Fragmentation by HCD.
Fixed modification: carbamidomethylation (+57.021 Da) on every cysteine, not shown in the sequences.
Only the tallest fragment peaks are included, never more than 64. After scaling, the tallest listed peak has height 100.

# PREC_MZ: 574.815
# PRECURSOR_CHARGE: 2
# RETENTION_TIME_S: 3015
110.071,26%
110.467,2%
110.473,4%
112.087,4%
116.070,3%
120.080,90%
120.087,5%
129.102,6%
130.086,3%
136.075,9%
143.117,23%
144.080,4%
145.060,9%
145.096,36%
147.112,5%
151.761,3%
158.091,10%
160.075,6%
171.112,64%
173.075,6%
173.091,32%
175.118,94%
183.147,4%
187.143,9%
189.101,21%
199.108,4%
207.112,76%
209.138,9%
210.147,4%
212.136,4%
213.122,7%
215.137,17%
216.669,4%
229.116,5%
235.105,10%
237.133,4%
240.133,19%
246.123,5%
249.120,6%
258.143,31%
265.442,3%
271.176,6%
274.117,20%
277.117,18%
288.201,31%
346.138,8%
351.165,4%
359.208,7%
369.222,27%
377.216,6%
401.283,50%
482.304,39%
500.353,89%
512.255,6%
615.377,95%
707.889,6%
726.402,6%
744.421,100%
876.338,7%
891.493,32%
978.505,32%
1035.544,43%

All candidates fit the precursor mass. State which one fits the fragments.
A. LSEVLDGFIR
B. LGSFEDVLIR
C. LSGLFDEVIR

B

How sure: confident, 99%
Peak identities:
112.09	R-NH3 immonium
120.08	F immonium
143.12	a2
145.06	int. GS
158.09	y1-NH3
171.11	b2
175.12	y1
207.11	int. SF-CO
235.11	int. SF
240.13	b3-H2O
249.12	int. FE-CO
258.14	b3
271.18	y2-NH3
277.12	int. FE
288.20	y2
401.28	y3
500.35	y4
615.38	y5
744.42	y6
891.49	y7
1035.54	y9